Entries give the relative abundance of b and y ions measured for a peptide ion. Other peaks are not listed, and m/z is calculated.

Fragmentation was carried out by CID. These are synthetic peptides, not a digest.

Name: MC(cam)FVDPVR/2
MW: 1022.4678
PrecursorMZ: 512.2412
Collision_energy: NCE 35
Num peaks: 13
175.119 2 y1+
292.078 38 b2+
293.171 4 y5++
371.240 33 y3+
439.147 21 b3+
446.721 18 y7++
486.267 24 y4+
538.215 8 b4+
585.336 30 y5+
653.242 21 b5+
732.404 100 y6+
849.363 2 b7+
892.435 10 y7+

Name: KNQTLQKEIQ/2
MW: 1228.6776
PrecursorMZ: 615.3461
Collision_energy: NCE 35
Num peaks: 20
243.145 7 b2+
260.160 14 y2+
371.204 15 b3+
389.203 1 y3+
421.248 2 b7++
472.251 3 b4+
485.769 16 b8++
517.298 20 y4+
542.311 100 b9++
551.299 10 y9++
585.336 13 b5+
645.357 14 y5+
713.394 25 b6+
758.441 11 y6+
841.489 18 b7+
859.488 14 y7+
970.532 21 b8+
987.547 6 y8+
1083.616 33 b9+
1101.590 24 y9+

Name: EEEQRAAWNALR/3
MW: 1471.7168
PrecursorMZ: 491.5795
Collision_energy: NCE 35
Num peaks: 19
175.119 3 y1+
237.145 5 y4++
259.092 3 b2+
288.203 19 y2+
330.185 49 y5++
359.240 29 y3+
365.703 6 y6++
372.170 3 b6++
401.222 3 y7++
407.688 6 b7++
473.283 73 y4+
500.728 1 b8++
543.302 22 y9++
557.749 4 b9++
607.823 25 y10++
659.362 100 y5+
672.295 1 b5+
730.399 14 y6+
801.437 3 y7+